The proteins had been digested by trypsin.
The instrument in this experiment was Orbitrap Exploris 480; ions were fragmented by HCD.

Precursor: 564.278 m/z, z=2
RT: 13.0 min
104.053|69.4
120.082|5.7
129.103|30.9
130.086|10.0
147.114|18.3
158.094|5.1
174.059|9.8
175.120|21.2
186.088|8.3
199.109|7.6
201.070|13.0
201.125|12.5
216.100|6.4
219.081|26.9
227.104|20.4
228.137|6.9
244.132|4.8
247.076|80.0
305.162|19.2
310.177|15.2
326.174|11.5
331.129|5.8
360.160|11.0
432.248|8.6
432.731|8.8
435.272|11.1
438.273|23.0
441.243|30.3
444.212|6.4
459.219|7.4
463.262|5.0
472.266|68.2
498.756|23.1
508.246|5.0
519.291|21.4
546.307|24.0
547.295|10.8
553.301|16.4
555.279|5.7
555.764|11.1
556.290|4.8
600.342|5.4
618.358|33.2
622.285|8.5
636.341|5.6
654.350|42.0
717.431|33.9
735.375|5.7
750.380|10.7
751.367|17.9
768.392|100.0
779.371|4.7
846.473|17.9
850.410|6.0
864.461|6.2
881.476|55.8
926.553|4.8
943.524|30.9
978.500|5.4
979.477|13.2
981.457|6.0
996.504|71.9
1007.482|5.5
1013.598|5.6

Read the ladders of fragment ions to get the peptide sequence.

The precursor m/z of 564.278 at charge 2+ translates to a neutral mass of 1126.541 Da.

The y ions, taken from the C-terminus, build up from water plus a proton (19.018):
y1 147.114: +128.096 = K
y2 310.177: +163.063 = Y
y3 438.273: +128.096 = K
y4 553.301: +115.028 = D
y5 654.350: +101.049 = T
y6 768.392: +114.042 = N
y7 881.476: +113.084 = L/I
y8 996.504: +115.028 = D
Beyond the last y ion, up to the whole peptide (MH+): 131.04 = M

b ions: N-terminus first, starting mass one proton (1.007):
b2 247.076: +246.069 = tentatively D + M, order unknown
b3 360.160: +113.084 = L/I

Assigned peptide MDINTDKYK, theoretical mass 1126.533 Da. The mass differences alone cannot distinguish L from I.

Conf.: high
Fragment annotation: 104.053 is imm(M) | 129.103 is y1-H2O | 130.086 is y1-NH3 | 147.114 is y1 | 216.100 is int. NT | 219.081 is a2 | 228.137 is int. IN | 244.132 is int. DK | 247.076 is b2 | 310.177 is y2 | 331.129 is int. NTD | 360.160 is b3 | 432.731 is y7-NH3++ | 438.273 is y3 | 441.243 is y7++ | 444.212 is int. DINT | 459.219 is int. NTDK | 498.756 is y8++ | 508.246 is int. TDKY | 553.301 is y4 | 555.764 is prec-NH3++ | 636.341 is y5-H2O | 654.350 is y5 | 750.380 is y6-H2O | 751.367 is y6-NH3 | 768.392 is y6 | 881.476 is y7 | 978.500 is y8-H2O | 979.477 is y8-NH3 | 996.504 is y8